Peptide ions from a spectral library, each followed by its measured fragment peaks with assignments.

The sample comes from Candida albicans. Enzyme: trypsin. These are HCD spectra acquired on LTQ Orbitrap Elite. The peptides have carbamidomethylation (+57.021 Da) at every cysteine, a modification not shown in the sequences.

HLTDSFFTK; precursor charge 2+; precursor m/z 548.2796
101.072 29
102.056 6
110.072 100 immonium H
113.072 8
120.082 69 immonium F
129.067 11
129.103 46 y1-H2O
130.066 11
130.087 33 y1-NH3
133.062 6
136.077 15
138.067 8
141.066 9
143.119 24
147.114 50 y1
159.078 8
159.093 15
170.061 8
171.077 12
171.114 15
175.121 7
178.135 6
185.166 13
187.145 12 int(LT-CO)
189.088 13 int(TD-CO)
197.130 12 int(LT-H2O)
199.181 8
201.125 8
215.140 6 int(LT)
217.083 13 int(TD)
223.157 43 a2
226.120 6
228.136 7
230.152 7 y2-H2O
234.125 10
239.119 6
244.095 8
246.183 6
248.162 19 y2
251.152 36 b2
254.152 10
260.198 10
345.143 6
395.233 8 y3
405.257 7
429.756 8
517.299 7
518.292 9
554.261 6 b5
632.335 9
633.372 9
634.370 11
650.318 7
651.323 13
683.320 8 b6-H2O
701.329 9 b6
747.457 8
748.454 9
812.460 17
837.476 6
845.414 21 y7
858.486 6
876.510 6
958.491 11 y8
How sure: 99%

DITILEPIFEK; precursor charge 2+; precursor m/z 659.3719
101.072 8
102.056 12 immonium E
104.054 15
110.072 11
120.082 51 immonium F
129.103 21 y1-H2O
130.087 12 y1-NH3
136.077 15
141.103 5
143.119 6
147.114 22 y1
156.103 5
159.093 5
173.057 8
173.130 12
175.120 10
183.114 7
183.150 23 int(PI-CO)
185.166 6
187.110 5
187.145 42 int(IT-CO)
197.130 8 int(IT-H2O)
199.182 5
201.125 100 a2
211.146 15 int(PI)
211.182 17
215.140 22 int(IT)
229.120 34 b2
231.116 5
233.167 5
234.146 5
243.135 9 int(LE)
247.076 5
249.125 11 int(FE-CO)
258.147 7 y2-H2O
267.111 5
277.120 7 int(FE)
284.162 6
294.184 7
302.100 17
310.252 12
312.157 37 b3-H2O
330.168 24 b3
358.214 6 int(PIF)
380.163 5
423.227 23 y3
425.240 12 b4-H2O
487.260 9 int(EPIF)
633.366 48 y5
644.379 7
661.303 5
683.288 9
685.285 5
744.399 10 y6-H2O
757.466 8
762.409 13 y6
875.495 30 y7
893.426 11
894.432 11
904.532 14
908.500 6
978.528 7
988.584 7 y8
1089.631 9 y9
How sure: 99%

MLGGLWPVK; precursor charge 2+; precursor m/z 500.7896
101.072 17
102.056 15
104.054 56 immonium M
110.072 23
120.082 74
129.067 5
129.103 42 y1-H2O
130.087 24 y1-NH3
132.082 7
136.077 31
141.103 12
143.119 9
147.114 47 y1
148.077 13
155.119 11
159.093 39 immonium W
169.135 20
171.114 6
172.117 49
173.132 6
175.120 12
183.114 15
185.130 7
187.145 17
197.130 16
199.182 8
200.141 27
201.125 14
204.135 7
215.140 7
217.138 100 a2
228.135 16 int(LGG)
233.166 14
240.136 5
242.152 14
245.133 9 b2
245.165 5
246.184 7 y2
249.125 5
253.095 6
253.168 10
258.146 16
260.199 5
261.159 6
272.178 6
276.157 9
284.186 5
299.064 7
343.127 9
343.236 71 y3
362.210 6
368.158 9
414.213 7 int(GGLW)
423.226 13
456.206 6
482.276 33
529.316 9 y4
595.362 9
612.387 7
637.363 5
723.421 8
739.347 20
756.446 40 y7
869.529 9 y8
How sure: 99%

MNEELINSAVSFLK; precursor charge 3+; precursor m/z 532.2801
101.072 8
102.056 14 immonium E
103.055 4
104.054 13 immonium M
110.072 7
120.082 100 immonium F
129.103 14 y1-H2O
130.087 9 y1-NH3
136.077 36
143.119 5
147.114 17 y1
158.094 7
169.135 16
171.114 4
175.120 20
185.166 5
187.145 31
197.130 14
199.182 7
201.125 6
207.114 5
215.140 14
227.177 5
232.142 4
233.166 21
235.109 5
244.094 10
245.130 6
246.092 7 b2
258.147 5 int(SAV)
259.093 4
260.199 8 y2
261.161 4
316.169 5
326.174 15
333.158 5
344.198 4
345.227 6
361.185 20
372.183 4
373.138 8 int(NEE)
375.135 5 b3
407.269 5 y3
416.264 21
446.243 5
473.246 9
490.228 15
494.302 12 y4
504.180 9 b4
515.334 23
593.371 14 y5
617.266 7 b5
628.418 14
653.293 42
664.410 5 y6
751.443 7 y7
759.355 11
766.375 9
806.481 10
858.425 13
865.487 7 y8
913.445 6
971.516 8
1042.496 5
How sure: 99%

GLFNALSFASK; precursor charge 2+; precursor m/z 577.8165
101.072 6
102.056 3
103.055 4
110.072 8
120.082 100 immonium F
129.103 16 y1-H2O
130.066 6
130.087 5 y1-NH3
132.082 3
136.077 18
143.119 20 a2
147.114 10 y1
155.082 3
157.135 4
158.093 3
159.078 6
159.093 9
166.087 27
171.114 7 b2
171.150 3
173.130 9
175.120 8
183.151 4
185.130 3
185.166 10
186.088 3
187.109 4
187.145 5
199.146 3
199.182 3
201.125 9
207.114 7
213.161 5
214.099 7
215.140 3
217.100 5
233.167 3
234.147 7 y2
235.109 5
253.120 16
262.120 7
305.185 5 y3
306.147 5 int(SFA)
345.174 3
360.143 3
373.167 3
401.221 3
442.280 7
452.254 4 y4
507.210 3
539.287 10 y5
543.331 3
587.306 4
621.313 5
652.371 7 y6
656.412 5
718.368 12
723.407 7 y7
734.377 7
784.473 9
833.446 5
837.453 7 y8
904.490 3
984.524 3 y9
How sure: 99%

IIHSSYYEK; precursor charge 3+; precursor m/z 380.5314
101.072 4
102.056 13 immonium E
104.054 10
110.072 76 immonium H
119.050 6
120.082 7
129.103 65 y1-H2O
130.087 37 y1-NH3
132.082 4
136.076 100 immonium Y
139.087 4
143.119 5
147.114 49 y1
158.094 4
166.062 27
167.082 7
173.130 8
175.120 15
178.135 6
183.114 5
184.110 4
195.076 7
201.125 14
207.089 4 int(HS-H2O)
223.109 4
223.157 8 int(IH-CO)
225.100 11 int(HS)
226.121 6
234.125 14
240.136 7
244.167 8
251.152 36 int(IH)
258.146 24 y2-H2O
259.146 5
265.120 6 int(YE-CO)
273.121 4
276.156 14 y2
293.115 4 int(YE)
299.141 4
317.220 11
320.126 7 int(SSY-H2O)
320.171 4
329.685 13
338.137 5 int(SSY)
364.237 7 b3
432.249 8
439.228 24
448.202 8 y7-H2O++
457.209 20 y7++
475.196 4 int(HSSY)
489.272 6
493.254 4
514.726 4
520.292 6 b5-H2O
532.312 6
539.305 6
552.319 5
560.307 10
625.335 4
626.338 12
647.340 21
658.364 7
689.317 4 y5
776.351 18 y6
How sure: 99%